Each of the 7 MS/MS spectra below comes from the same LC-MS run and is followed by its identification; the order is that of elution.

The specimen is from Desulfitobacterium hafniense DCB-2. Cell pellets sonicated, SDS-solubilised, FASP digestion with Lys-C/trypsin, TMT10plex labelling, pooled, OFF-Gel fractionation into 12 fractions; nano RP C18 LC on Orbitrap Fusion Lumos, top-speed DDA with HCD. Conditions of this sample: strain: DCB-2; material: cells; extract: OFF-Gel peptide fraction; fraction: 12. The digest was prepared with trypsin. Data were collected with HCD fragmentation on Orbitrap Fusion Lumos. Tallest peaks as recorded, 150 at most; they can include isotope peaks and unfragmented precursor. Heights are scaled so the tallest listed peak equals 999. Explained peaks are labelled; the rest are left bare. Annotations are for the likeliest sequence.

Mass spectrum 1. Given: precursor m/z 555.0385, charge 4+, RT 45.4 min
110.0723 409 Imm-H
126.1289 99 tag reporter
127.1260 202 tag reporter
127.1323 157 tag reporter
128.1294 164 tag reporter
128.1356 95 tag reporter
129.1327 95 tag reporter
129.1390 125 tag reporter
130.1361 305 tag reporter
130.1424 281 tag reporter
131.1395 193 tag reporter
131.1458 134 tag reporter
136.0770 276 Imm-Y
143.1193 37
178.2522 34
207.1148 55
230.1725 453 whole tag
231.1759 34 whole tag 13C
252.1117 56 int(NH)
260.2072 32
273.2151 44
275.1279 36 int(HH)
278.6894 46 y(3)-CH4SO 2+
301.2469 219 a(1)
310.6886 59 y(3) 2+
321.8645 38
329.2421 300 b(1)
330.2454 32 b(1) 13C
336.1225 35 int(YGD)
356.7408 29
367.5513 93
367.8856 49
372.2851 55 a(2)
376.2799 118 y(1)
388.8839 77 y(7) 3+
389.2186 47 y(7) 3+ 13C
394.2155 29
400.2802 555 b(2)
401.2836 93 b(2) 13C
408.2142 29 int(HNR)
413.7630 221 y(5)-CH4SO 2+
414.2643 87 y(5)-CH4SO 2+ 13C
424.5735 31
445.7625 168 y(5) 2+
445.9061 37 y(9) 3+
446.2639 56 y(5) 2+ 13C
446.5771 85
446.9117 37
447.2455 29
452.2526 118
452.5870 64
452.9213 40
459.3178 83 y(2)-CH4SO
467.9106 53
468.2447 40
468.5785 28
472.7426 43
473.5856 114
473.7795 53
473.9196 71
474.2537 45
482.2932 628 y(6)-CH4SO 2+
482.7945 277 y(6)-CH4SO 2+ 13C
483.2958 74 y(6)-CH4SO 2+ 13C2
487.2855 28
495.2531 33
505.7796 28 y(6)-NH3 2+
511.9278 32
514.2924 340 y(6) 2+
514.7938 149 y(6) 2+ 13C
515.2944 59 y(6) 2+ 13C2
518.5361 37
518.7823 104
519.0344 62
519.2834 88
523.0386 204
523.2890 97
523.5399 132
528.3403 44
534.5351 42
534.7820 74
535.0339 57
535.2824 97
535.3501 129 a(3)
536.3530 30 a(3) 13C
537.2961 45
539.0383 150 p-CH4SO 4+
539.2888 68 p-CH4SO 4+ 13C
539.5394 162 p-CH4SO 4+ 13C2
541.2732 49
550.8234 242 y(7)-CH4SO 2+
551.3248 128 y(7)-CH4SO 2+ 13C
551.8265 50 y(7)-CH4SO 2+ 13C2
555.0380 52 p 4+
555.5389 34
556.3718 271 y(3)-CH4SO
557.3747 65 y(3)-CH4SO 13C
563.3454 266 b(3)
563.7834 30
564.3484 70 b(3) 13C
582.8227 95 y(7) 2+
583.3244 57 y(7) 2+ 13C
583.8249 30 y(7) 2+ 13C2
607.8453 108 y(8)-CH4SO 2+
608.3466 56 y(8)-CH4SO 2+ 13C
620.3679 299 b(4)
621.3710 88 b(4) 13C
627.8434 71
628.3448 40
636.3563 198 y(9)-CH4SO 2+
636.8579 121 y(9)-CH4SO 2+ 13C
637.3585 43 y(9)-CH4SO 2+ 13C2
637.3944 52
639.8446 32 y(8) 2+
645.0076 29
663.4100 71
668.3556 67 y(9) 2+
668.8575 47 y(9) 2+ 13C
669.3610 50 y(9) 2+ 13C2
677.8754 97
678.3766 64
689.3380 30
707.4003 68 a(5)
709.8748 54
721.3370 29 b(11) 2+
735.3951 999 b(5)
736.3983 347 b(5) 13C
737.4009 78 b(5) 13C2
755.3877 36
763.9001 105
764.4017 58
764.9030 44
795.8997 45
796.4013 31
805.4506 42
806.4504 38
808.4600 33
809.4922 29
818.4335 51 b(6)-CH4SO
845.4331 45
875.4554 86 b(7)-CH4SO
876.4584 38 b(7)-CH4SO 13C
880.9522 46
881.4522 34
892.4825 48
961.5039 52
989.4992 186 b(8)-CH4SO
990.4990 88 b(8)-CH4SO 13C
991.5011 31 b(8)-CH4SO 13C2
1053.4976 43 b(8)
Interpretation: [TMT6plex]-VAYGDM[Oxidation]GNHHNRPM[Oxidation]K[TMT6plex]
Estimated probability: 99%

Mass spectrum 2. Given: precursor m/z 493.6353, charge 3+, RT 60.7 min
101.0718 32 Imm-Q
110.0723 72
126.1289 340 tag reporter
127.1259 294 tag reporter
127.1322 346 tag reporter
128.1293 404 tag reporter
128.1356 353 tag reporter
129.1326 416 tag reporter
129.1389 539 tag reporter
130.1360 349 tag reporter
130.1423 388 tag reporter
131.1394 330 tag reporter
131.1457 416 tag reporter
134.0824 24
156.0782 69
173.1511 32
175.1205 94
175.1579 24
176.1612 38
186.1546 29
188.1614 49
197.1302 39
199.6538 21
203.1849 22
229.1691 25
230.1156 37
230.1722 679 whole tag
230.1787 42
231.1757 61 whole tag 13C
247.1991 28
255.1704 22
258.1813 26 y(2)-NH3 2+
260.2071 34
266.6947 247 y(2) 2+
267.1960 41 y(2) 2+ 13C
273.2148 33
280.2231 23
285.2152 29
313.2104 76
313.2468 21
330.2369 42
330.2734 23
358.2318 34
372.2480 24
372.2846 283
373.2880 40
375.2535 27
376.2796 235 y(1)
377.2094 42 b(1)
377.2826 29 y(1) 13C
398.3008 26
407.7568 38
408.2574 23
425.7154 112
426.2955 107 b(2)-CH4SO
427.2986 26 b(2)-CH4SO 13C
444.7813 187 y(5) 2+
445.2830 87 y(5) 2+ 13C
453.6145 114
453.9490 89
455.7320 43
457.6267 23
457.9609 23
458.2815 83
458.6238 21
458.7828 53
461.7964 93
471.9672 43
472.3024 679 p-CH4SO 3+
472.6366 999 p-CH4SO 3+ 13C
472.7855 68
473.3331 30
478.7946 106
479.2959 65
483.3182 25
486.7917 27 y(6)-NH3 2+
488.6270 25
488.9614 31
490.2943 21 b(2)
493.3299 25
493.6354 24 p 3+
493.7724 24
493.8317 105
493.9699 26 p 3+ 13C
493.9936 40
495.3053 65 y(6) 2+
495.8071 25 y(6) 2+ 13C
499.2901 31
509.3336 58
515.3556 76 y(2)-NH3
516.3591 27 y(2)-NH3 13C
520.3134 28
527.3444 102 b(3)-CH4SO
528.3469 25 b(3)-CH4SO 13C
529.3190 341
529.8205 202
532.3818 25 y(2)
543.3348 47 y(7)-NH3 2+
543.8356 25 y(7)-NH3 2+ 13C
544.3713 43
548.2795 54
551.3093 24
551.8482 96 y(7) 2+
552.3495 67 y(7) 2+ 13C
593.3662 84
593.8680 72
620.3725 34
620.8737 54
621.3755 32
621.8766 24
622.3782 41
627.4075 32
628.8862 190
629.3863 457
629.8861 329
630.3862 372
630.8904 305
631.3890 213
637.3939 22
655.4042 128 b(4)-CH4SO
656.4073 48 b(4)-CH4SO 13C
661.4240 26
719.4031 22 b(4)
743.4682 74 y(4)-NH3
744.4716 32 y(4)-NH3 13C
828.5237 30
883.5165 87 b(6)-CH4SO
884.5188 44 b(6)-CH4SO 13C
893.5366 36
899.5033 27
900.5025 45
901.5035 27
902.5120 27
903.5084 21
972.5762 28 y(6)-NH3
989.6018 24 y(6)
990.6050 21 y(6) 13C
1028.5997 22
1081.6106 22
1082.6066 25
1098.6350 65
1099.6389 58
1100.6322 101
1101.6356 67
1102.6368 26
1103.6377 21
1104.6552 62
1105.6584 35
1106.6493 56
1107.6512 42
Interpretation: [TMT6plex]-M[Oxidation]ITQIDRK[TMT6plex]
Estimated probability: 99%

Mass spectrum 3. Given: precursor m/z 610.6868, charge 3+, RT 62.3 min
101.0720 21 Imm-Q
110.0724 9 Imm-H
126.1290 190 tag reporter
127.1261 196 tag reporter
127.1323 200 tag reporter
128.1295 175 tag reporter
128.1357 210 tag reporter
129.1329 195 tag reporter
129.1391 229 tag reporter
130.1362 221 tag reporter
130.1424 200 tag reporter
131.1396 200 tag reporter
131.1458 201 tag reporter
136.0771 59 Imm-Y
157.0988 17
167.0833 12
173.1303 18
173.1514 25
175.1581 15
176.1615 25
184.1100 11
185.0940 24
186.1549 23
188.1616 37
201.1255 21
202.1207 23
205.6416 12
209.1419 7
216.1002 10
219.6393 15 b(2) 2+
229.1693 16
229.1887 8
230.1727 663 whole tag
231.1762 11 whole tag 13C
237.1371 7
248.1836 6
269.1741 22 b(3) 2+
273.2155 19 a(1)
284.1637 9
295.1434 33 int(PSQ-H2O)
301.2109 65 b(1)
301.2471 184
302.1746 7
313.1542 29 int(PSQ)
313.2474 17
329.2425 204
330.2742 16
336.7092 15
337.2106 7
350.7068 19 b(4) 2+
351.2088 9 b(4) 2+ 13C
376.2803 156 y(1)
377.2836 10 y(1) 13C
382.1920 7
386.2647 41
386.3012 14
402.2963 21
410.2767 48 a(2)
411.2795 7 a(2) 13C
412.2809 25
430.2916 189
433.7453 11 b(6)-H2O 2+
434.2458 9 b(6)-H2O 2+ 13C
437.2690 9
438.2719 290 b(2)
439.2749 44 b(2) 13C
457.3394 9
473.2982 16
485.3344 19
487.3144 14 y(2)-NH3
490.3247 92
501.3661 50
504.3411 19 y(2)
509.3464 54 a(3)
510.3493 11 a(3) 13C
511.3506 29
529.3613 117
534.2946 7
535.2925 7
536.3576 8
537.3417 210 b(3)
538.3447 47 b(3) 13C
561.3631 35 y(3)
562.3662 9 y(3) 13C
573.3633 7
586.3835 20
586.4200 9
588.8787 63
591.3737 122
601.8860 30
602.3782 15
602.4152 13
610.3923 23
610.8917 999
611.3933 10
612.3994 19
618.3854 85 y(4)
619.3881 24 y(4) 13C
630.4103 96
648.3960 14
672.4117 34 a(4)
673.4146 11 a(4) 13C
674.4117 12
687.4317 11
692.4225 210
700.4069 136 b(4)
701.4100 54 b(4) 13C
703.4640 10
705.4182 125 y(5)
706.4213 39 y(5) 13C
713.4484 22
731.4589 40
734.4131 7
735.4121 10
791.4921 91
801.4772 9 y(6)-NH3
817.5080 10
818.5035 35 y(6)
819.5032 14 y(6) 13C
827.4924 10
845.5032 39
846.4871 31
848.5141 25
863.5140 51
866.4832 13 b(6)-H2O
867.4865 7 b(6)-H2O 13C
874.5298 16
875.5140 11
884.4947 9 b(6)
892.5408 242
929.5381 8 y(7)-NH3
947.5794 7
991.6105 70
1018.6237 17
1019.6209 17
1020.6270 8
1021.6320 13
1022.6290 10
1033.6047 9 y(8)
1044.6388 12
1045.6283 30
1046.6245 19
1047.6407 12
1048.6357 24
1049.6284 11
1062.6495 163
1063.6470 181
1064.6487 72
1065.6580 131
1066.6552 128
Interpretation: [TMT6plex]-AHVYPSQLSGGQK[TMT6plex]
Estimated probability: 99%
Further peaks fit a co-eluting peptide: [TMT6plex]-VTVTTNK[TMT6plex], 2+, precursor 610.89. Ions: b(2) 430.2916, y(2) 490.3247, b(3) 529.3613, y(3) 591.3737, b(4) 630.4103, y(4) 692.4225, b(5) 731.4589, y(5) 791.4921, b(6) 845.5032, y(6) 892.5408

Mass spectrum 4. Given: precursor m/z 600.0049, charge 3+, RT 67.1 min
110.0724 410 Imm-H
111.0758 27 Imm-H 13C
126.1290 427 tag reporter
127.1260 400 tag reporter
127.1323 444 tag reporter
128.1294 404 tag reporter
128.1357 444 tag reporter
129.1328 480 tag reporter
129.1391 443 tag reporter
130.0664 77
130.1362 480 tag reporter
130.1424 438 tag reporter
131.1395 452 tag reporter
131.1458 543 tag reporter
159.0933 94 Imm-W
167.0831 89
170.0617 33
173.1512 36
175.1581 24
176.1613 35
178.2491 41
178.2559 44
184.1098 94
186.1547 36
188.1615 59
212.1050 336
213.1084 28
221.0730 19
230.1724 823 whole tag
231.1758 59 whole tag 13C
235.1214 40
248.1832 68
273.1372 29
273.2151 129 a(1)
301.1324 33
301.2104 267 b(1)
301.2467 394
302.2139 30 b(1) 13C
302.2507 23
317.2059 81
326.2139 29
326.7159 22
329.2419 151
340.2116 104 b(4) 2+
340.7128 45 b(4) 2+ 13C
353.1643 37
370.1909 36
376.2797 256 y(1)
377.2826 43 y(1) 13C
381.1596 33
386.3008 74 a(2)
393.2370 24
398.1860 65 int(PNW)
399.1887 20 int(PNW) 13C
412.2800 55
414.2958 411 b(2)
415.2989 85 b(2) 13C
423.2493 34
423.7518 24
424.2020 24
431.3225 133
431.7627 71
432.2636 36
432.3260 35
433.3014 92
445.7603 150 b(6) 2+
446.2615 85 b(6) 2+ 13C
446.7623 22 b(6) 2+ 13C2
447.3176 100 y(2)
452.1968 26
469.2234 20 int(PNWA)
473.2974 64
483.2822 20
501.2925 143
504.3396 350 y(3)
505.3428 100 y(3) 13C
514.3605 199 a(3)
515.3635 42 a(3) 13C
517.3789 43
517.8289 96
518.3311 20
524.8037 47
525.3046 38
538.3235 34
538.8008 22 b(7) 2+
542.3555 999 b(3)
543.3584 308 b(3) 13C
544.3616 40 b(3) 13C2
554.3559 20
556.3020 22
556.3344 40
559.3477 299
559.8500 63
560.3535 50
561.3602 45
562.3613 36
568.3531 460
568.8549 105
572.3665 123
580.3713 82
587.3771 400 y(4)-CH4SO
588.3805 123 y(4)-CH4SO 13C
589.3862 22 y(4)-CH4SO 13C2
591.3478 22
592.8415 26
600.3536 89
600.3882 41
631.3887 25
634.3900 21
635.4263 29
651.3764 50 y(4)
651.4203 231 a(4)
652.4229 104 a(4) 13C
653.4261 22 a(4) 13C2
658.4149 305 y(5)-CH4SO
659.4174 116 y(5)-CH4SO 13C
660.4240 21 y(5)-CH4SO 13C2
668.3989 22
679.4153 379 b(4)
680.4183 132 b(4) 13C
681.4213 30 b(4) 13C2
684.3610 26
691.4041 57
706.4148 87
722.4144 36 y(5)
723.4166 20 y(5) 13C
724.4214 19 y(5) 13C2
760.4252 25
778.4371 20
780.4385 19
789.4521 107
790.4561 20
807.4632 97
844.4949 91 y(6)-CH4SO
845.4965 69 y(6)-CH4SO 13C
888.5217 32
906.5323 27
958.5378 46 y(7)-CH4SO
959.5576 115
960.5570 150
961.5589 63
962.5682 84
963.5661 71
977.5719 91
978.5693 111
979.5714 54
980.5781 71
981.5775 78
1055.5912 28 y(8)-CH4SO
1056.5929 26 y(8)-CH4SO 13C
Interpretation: [TMT6plex]-ALQHPNWAM[Oxidation]GAK[TMT6plex]
Estimated probability: 99%

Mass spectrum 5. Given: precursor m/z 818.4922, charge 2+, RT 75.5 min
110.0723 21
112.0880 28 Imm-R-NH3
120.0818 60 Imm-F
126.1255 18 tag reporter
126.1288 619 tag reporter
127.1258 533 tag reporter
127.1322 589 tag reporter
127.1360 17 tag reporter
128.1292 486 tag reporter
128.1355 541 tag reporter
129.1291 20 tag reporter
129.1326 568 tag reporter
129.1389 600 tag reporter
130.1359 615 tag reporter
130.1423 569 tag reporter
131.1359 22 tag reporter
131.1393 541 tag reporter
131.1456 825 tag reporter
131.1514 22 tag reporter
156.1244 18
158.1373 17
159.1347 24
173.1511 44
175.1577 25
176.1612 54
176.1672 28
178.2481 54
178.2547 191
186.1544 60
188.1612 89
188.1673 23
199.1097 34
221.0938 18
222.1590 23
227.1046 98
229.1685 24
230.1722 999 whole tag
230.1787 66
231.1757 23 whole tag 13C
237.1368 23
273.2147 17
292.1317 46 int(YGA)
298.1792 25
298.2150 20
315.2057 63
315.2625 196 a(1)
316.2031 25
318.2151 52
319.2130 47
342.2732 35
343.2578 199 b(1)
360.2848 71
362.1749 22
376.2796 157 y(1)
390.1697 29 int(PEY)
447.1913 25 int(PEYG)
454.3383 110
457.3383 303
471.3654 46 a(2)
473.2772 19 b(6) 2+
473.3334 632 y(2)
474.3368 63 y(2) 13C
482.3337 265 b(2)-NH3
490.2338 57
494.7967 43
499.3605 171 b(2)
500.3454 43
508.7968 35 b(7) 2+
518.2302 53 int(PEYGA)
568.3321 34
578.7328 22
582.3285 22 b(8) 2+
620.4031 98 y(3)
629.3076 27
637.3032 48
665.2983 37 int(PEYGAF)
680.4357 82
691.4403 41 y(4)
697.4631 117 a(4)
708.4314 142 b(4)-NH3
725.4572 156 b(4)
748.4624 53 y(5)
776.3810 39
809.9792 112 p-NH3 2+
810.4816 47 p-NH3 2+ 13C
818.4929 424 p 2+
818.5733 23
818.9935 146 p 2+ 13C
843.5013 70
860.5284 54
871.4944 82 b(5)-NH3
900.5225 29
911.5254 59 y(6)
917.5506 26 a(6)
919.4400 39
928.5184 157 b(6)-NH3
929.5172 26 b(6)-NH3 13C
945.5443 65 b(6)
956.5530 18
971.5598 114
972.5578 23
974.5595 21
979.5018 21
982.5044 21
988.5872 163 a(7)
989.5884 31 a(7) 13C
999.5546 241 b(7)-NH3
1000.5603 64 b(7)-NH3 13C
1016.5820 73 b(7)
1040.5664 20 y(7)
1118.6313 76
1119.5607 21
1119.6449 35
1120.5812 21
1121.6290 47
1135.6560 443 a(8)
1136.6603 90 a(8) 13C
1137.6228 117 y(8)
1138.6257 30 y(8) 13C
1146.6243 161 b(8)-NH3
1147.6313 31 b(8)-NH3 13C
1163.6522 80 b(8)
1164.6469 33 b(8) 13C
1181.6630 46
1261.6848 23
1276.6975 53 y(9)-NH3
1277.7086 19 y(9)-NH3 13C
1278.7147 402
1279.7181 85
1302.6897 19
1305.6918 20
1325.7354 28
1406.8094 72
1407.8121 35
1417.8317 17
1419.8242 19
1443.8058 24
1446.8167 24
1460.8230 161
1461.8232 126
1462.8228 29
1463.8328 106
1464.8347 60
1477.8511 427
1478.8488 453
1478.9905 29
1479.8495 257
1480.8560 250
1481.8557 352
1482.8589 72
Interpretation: [TMT6plex]-IRPEYGAFPK[TMT6plex]
Estimated probability: 99%

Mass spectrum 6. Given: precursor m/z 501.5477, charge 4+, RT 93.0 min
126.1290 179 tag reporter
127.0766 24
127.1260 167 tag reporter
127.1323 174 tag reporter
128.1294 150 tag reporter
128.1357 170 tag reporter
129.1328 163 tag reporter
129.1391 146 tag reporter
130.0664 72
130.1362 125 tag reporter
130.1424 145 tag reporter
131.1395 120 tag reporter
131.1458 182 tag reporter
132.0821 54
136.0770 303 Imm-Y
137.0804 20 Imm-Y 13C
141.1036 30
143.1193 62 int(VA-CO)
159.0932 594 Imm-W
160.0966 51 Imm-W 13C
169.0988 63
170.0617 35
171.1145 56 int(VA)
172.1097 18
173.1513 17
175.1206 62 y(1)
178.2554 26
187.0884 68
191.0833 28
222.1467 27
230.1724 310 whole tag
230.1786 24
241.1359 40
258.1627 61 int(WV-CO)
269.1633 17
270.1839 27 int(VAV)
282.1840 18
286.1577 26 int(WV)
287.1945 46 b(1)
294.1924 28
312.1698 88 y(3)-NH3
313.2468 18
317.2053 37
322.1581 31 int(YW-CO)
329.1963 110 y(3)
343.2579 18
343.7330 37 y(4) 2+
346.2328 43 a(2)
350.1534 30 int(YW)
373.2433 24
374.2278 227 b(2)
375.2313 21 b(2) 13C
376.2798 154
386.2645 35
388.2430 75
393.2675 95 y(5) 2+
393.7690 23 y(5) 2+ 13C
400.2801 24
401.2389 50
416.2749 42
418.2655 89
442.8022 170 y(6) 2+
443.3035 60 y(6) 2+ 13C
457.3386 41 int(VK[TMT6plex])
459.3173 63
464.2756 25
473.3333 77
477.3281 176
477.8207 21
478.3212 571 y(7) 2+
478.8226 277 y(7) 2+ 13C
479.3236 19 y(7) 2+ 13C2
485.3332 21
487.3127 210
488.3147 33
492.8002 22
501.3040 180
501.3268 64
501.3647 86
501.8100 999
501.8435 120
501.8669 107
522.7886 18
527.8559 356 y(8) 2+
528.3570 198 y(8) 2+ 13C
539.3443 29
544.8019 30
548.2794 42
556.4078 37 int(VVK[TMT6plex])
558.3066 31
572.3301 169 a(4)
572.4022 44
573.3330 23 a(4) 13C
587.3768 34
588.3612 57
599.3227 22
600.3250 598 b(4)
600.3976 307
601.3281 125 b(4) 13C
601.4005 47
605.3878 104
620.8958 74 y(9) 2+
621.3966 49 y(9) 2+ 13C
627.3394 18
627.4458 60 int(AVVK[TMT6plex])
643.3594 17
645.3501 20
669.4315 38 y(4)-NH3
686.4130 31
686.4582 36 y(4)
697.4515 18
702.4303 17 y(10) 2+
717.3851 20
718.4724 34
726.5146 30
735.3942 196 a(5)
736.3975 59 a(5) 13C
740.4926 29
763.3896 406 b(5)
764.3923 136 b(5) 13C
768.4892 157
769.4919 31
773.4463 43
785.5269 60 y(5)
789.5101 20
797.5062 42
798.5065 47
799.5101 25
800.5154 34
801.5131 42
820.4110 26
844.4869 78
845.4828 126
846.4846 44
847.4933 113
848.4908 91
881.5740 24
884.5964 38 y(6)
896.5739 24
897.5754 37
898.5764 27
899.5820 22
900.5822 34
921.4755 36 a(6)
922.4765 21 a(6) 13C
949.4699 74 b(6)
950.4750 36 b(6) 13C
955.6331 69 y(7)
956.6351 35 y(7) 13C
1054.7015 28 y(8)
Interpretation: [TMT6plex]-GSPEYWVAVVK[TMT6plex]PGR
Estimated probability: 99%

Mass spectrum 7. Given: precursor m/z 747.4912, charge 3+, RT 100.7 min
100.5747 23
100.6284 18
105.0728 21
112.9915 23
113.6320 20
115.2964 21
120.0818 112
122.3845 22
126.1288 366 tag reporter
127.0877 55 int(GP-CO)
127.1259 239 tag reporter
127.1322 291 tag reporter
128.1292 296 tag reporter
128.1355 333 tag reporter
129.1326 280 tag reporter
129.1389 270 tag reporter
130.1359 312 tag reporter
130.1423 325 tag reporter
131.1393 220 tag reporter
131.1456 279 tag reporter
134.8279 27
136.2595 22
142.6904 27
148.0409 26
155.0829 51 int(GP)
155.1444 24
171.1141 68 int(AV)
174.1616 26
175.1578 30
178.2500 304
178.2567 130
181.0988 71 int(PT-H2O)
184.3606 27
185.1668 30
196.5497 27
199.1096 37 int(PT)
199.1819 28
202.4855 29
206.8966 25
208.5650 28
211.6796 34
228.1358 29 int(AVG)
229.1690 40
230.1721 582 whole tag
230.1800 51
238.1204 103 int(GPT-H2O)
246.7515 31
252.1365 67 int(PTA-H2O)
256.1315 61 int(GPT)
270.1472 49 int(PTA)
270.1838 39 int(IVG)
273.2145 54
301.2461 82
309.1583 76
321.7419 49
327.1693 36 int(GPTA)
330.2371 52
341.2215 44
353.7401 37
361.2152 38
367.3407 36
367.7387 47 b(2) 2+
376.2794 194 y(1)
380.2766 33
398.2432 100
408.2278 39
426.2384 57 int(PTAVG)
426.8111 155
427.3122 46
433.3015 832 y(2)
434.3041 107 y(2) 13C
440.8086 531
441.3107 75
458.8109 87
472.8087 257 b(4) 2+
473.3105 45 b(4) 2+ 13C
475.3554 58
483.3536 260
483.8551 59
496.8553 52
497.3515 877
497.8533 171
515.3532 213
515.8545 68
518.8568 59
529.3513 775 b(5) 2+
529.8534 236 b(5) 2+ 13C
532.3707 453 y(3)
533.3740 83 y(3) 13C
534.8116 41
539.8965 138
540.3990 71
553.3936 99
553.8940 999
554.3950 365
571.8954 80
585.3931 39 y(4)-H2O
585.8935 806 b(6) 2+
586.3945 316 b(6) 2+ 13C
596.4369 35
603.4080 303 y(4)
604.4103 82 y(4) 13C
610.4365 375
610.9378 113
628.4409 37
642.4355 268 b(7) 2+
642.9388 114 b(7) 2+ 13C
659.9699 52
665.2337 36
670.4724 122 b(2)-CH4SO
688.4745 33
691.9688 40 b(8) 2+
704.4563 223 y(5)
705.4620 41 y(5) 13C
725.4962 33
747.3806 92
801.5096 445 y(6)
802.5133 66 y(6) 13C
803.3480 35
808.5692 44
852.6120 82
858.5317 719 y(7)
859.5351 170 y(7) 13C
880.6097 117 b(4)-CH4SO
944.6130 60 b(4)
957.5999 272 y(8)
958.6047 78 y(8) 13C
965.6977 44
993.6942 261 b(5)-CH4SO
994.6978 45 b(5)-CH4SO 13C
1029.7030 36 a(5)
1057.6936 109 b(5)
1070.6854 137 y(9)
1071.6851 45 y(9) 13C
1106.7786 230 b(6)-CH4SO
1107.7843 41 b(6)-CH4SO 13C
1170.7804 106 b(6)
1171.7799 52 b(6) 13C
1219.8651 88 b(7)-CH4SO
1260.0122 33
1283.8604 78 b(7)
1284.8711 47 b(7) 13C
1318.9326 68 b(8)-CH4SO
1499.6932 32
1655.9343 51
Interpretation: [TMT6plex]-M[Oxidation]K[TMT6plex]PLIIIVGPTAVGK[TMT6plex]
Estimated probability: 99%